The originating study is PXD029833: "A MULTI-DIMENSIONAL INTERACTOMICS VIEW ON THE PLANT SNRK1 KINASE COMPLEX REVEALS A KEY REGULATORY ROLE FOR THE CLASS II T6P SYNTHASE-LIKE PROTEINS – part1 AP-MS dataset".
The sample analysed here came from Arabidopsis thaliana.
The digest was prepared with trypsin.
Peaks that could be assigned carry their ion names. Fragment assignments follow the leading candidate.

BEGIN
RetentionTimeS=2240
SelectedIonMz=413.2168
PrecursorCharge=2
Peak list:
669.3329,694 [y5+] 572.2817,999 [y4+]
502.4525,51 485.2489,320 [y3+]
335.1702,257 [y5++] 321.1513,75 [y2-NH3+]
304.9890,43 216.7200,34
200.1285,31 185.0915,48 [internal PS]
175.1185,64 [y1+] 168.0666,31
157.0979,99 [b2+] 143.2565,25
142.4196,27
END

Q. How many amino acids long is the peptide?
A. It has 7 residues.

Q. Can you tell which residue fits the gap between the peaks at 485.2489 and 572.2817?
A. A residue mass of 87.0320, that of serine (S), matches the observed gap of 87.0328.

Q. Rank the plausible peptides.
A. GVPSFYR (prob. 99%)

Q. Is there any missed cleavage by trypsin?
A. The peptide contains none.

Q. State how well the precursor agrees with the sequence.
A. Calculated m/z 413.2163 implies an error of +1.2 ppm.

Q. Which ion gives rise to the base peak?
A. m/z 572.2817 is y4+: the last 4 residues (SFYR), charge 1+.